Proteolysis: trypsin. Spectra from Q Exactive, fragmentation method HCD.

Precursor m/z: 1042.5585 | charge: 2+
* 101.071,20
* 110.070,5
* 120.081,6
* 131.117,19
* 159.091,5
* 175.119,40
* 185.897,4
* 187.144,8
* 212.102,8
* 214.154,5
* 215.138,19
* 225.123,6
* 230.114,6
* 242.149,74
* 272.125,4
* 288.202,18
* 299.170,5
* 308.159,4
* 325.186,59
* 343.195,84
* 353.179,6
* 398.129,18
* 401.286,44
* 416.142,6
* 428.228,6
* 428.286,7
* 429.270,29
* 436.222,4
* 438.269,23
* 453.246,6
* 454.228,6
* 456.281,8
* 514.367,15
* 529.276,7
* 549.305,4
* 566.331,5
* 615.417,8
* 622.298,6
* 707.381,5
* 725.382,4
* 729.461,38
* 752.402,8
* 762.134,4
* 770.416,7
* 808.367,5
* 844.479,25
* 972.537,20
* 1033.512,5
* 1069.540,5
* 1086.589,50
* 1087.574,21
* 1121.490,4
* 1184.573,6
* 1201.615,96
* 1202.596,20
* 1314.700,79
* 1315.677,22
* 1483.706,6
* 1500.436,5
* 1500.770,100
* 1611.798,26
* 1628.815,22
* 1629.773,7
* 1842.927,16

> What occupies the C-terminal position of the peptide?
Arginine, i.e. R.

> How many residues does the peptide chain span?
The peptide is 17 residues long.

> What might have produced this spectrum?
IQTLQWLDNQDNTILLR - high

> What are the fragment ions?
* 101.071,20 [immonium Q]
* 110.070,5 [unassigned]
* 120.081,6 [unassigned]
* 131.117,19 [unassigned]
* 159.091,5 [immonium W]
* 175.119,40 [y1]
* 185.897,4 [unassigned]
* 187.144,8 [int. TL-CO]
* 212.102,8 [int. QT-H2O]
* 214.154,5 [a2]
* 215.138,19 [int. TL]
* 225.123,6 [b2-NH3]
* 230.114,6 [int. QT]
* 242.149,74 [b2]
* 272.125,4 [unassigned]
* 288.202,18 [y2]
* 299.170,5 [unassigned]
* 308.159,4 [unassigned]
* 325.186,59 [b3-H2O]
* 343.195,84 [b3]
* 353.179,6 [unassigned]
* 398.129,18 [unassigned]
* 401.286,44 [y3]
* 416.142,6 [unassigned]
* 428.228,6 [int. LQW]
* 428.286,7 [a4]
* 429.270,29 [unassigned]
* 436.222,4 [unassigned]
* 438.269,23 [b4-H2O]
* 453.246,6 [unassigned]
* 454.228,6 [unassigned]
* 456.281,8 [b4]
* 514.367,15 [y4]
* 529.276,7 [int. TLQW]
* 549.305,4 [unassigned]
* 566.331,5 [b5-H2O]
* 615.417,8 [y5]
* 622.298,6 [unassigned]
* 707.381,5 [unassigned]
* 725.382,4 [unassigned]
* 729.461,38 [y6]
* 752.402,8 [b6-H2O]
* 762.134,4 [unassigned]
* 770.416,7 [b6]
* 808.367,5 [unassigned]
* 844.479,25 [y7]
* 972.537,20 [y8]
* 1033.512,5 [unassigned]
* 1069.540,5 [unassigned]
* 1086.589,50 [y9]
* 1087.574,21 [unassigned]
* 1121.490,4 [unassigned]
* 1184.573,6 [y10-NH3]
* 1201.615,96 [y10]
* 1202.596,20 [unassigned]
* 1314.700,79 [y11]
* 1315.677,22 [unassigned]
* 1483.706,6 [unassigned]
* 1500.436,5 [unassigned]
* 1500.770,100 [y12]
* 1611.798,26 [y13-NH3]
* 1628.815,22 [y13]
* 1629.773,7 [unassigned]
* 1842.927,16 [unassigned]

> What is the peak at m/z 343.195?
The m/z 343.195 peak is b3, meaning the first 3 residues (IQT), charge 1+.

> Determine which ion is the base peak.
The peak at m/z 1500.770 is assigned to y12, which represents the last 12 residues (WLDNQDNTILLR), charge 1+.